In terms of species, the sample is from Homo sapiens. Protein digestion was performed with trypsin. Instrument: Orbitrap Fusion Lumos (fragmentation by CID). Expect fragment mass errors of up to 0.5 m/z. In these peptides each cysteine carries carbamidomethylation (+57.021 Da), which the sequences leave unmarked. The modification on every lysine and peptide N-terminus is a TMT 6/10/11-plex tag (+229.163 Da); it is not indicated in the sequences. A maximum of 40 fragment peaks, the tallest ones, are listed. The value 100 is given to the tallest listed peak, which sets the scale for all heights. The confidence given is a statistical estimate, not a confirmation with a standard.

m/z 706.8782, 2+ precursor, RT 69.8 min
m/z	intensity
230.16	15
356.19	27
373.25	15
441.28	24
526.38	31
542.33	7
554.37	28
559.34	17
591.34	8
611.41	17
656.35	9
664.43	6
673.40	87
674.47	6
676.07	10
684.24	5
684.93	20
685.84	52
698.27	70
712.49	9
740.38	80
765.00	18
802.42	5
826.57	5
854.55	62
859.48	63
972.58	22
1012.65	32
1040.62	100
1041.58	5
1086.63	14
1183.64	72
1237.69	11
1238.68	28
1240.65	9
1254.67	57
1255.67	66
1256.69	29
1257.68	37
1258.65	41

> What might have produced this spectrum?
1. PNIGENWPTR, probability 99%

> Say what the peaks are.
* 1040.62 = b7
* 673.40 = y5
* 740.38 = b5
* 698.27 = p-H2O++
* 859.48 = y7
* 854.55 = b6
* 526.38 = a3
* 554.37 = b3
* 1238.68 = b9
* 356.19 = y3-NH3
* 441.28 = b2
* 972.58 = y8
* 611.41 = b4
* 559.34 = y4
* 373.25 = y3
* 1086.63 = y9
* 712.49 = a5
* 656.35 = y5-NH3
* 542.33 = y4-NH3
* 674.47 = y5 iso1
* 802.42 = y6
* 826.57 = a6
* 1041.58 = b7 iso1

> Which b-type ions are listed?
b2, b3, b4, b5, b6, b7 and b9.

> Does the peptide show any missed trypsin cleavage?
None.